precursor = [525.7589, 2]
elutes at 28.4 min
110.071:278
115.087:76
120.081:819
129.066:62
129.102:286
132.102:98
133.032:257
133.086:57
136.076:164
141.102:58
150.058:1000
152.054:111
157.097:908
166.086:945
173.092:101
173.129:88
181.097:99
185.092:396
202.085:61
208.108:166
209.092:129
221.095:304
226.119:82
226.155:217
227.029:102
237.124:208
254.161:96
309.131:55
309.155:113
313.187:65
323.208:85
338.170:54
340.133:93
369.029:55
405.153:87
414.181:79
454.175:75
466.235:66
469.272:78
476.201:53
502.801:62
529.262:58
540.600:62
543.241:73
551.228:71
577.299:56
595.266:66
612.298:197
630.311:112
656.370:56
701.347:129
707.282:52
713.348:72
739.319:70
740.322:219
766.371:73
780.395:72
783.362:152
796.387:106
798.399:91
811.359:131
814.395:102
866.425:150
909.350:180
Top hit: SPPKSSETAF
Confidence: good, 90%
Also possible: none
Calculated monoisotopic mass: 1049.5029 Da
Error: +0.3 ppm
Cleavages seen: 4 of 9
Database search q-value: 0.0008
Measured neutral mass: 1049.503 Da
Residues whose order the peaks leave open: S1-P2, P3-E7
What each peak is:
| m/z | ion |
|---|---|
| 120.081 | imm. F |
| 157.097 | a2 |
| 166.086 | y1 |
| 185.092 | b2 |
| 237.124 | y2 |
| 313.187 | int. PKS |
| 323.208 | int. PPK |
| 338.170 | y3 |
| 529.262 | int. PKSSE |
| 630.311 | int. PKSSET |
| 713.348 | b7 |
| 796.387 | b8-H2O |
| 814.395 | b8 |
| 866.425 | y8 |

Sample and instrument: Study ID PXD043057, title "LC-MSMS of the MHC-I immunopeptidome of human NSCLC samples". The origin of the sample is Homo sapiens. Conditions of this sample: material: lung tumor tissue; clinical group: non-small cell lung carcinoma; extract: MHC class I immunoprecipitation (W6/32), eluted peptides. Protease digestion: not performed. Data acquired on orbitrap.